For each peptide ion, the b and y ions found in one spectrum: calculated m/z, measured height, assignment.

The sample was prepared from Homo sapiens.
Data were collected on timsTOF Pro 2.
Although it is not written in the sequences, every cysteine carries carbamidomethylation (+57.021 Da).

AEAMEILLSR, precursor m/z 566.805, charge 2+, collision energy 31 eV
201.087	13	b2
262.151	18	y2
272.124	22	b3
375.235	31	y3
403.165	3	b4
488.319	100	y4
532.207	19	b5
601.403	51	y5
645.291	3	b6
730.446	39	y6
758.375	8	b7
861.486	28	y7
871.459	13	b8
932.523	69	y8
958.491	7	b9
1061.566	3	y9

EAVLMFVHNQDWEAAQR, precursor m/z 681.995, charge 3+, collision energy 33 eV
201.087	43	b2
300.155	79	b3
413.239	41	b4
445.252	80	y4
544.280	39	b5
574.294	74	y5
627.784	71	y10²⁺
677.318	62	y11²⁺
750.853	100	y12²⁺
760.374	16	y6
790.417	20	b7
816.373	80	y13²⁺
872.915	34	y14²⁺
875.401	38	y7
922.449	80	y15²⁺
1117.502	92	y9

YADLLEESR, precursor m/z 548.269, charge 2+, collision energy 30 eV
235.108	35	b2
262.151	10	y2
350.135	40	b3
391.194	23	y3
463.219	21	b4
520.236	51	y4
576.303	5	b5
633.320	79	y5
705.345	15	b6
746.404	57	y6
861.431	100	y7
932.468	17	y8

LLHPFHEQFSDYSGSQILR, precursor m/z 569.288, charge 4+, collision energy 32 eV
227.175	13	b2
288.203	13	y2
364.234	100	b3
373.211	12	b6²⁺
380.719	21	y7²⁺
401.287	37	y3
437.732	17	b7²⁺
461.287	12	b4
501.761	45	b8²⁺
529.346	20	y4
575.296	14	b9²⁺
608.355	11	b5
616.378	44	y5
618.812	14	b10²⁺
673.399	100	y6
676.325	25	b11²⁺
745.414	12	b6
757.857	21	b12²⁺
760.431	34	y7
801.373	3	b13²⁺
829.884	12	b14²⁺
873.400	3	b15²⁺
874.457	18	b7
923.495	3	y8
1002.516	17	b8
1038.521	10	y9
1125.553	7	y10
1351.643	12	b11

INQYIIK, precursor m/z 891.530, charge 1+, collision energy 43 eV
356.193	100	b3
373.281	84	y3
519.256	59	b4
536.344	50	y4
632.340	77	b5
745.424	23	b6
778.446	59	y6

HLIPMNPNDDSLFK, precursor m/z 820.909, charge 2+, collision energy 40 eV
251.150	100	b2
294.181	5	y2
364.234	66	b3
407.265	25	y3
494.297	31	y4
592.328	16	b5
609.324	20	y5
706.370	6	b6
724.351	14	y6
917.466	19	b8
935.447	19	y8
1032.493	12	b9
1277.583	21	y11
1347.636	14	b12

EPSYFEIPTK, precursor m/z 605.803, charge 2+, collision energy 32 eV
248.160	20	y2
314.135	20	b3
345.213	100	y3
458.297	25	y4
587.340	26	y5
624.266	20	b5
734.408	48	y6
753.309	12	b6
866.393	20	b7
897.472	15	y7
984.504	15	y8

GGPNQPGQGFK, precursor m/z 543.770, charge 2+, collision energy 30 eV
212.103	5	b3
294.181	27	y2
326.146	32	b4
351.203	9	y3
454.204	21	b5
479.261	21	y4
536.283	11	y5
551.257	8	b6
633.336	100	y6
736.337	14	b8
761.394	17	y7
875.437	16	y8

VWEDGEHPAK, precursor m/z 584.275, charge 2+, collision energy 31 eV
286.155	60	b2
315.203	38	y3
452.262	64	y4
638.326	100	y6
753.353	68	y7
882.395	47	y8
1068.474	26	y9

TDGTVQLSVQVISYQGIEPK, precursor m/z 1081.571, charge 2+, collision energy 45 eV
244.166	46	y2
373.208	57	y3
375.151	67	b4
474.219	100	b5
486.292	44	y4
543.314	92	y5
602.278	59	b6
671.372	45	y6
715.362	47	b7
802.394	41	b8
834.436	38	y7
901.463	10	b9
921.468	47	y8
1034.552	10	y9
1128.589	51	b11
1133.620	44	y10
1328.706	44	b13
1447.779	11	y13

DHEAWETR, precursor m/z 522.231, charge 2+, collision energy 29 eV
253.093	100	b2
276.167	47	y2
382.136	84	b3
405.209	38	y3
453.173	80	b4
591.289	45	y4
639.252	48	b5
662.326	59	y5
768.295	19	b6
791.368	62	y6
869.342	24	b7
928.427	22	y7

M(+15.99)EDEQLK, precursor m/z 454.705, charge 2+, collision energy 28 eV
260.197	39	y2
277.085	54	b2
388.255	100	y3
517.298	52	y4
521.155	64	b4
632.325	88	y5
761.368	63	y6
762.297	64	b6